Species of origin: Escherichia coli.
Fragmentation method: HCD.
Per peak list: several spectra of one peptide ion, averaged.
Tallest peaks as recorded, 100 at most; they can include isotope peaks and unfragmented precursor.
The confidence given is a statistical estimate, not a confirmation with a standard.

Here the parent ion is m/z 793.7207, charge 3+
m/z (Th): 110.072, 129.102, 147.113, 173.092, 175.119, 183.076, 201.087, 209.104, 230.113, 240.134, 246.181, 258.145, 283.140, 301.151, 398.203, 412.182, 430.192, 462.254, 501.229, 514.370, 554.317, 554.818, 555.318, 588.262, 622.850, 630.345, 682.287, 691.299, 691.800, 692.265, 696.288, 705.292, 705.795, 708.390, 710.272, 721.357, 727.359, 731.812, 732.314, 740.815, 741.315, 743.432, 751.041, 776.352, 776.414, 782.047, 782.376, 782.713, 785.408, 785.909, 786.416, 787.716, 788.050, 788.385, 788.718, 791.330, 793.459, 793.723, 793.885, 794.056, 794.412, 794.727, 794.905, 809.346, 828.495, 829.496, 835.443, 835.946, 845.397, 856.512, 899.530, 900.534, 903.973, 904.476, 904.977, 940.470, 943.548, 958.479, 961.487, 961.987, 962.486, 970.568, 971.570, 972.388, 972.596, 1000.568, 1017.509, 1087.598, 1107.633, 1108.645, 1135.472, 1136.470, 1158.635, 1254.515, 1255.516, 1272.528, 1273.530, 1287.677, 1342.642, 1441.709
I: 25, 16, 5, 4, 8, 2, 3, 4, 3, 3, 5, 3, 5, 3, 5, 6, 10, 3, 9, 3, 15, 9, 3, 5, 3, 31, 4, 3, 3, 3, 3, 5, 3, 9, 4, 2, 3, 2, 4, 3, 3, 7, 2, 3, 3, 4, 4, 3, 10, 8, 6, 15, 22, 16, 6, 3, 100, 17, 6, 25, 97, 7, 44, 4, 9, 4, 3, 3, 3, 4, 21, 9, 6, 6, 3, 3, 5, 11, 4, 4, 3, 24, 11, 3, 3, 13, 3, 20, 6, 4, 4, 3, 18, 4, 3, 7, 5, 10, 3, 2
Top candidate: EAEQDHVYYHHAAGQEIILR (confidence 99%)
Mods: none; Calculated monoisotopic mass: 2378.1404 Da; Backbone bonds with an ion: 12 of 19; Organism: Escherichia coli
Annotation: 110.072 is H immonium; 794.056 is precursor^3+ isotope; 970.568 is y9; 788.050 is precursor-H2O^3+ isotope; 899.530 is y8; 793.723 is precursor^3+; 788.385 is precursor-H2O^3+ 2nd isotope; 554.317 is y10^2+; 787.716 is precursor-H2O^3+; 971.570 is y9 isotope; 900.534 is y8 isotope; 554.818 is y10^2+ isotope; 828.495 is y7; 175.119 is y1; 1272.528 is b10; 1107.633 is y10; 788.718 is precursor-H2O^3+ 3rd isotope; 903.973 is y15^2+; 904.476 is y15^2+ isotope; 1273.530 is b10 isotope; 705.292 is b11^2+; 710.272 is b6; 1135.472 is b9; 809.346 is b7; 1254.515 is b10-H2O; 961.987 is y16^2+ isotope; 829.496 is y7 isotope; 961.487 is y16^2+; 209.104 is internal-HA; 682.287 is a6; 732.314 is b12-H2O^2+ isotope; 1108.645 is y10 isotope; 173.092 is a2; 835.443 is y14^2+; 835.946 is y14^2+ isotope; 696.288 is b11-H2O^2+; 740.815 is b12^2+; 962.486 is y16^2+ 2nd isotope; 622.850 is y11^2+; 741.315 is b12^2+ isotope; 1255.516 is b10-H2O isotope; 201.087 is b2; 705.795 is b11^2+ isotope; 555.318 is y10^2+ 2nd isotope; 904.977 is y15^2+ 2nd isotope; 1136.470 is b9 isotope; 791.330 is b7-H2O; 514.370 is y4; 692.265 is b6-H2O; 183.076 is b2-H2O; 731.812 is b12-H2O^2+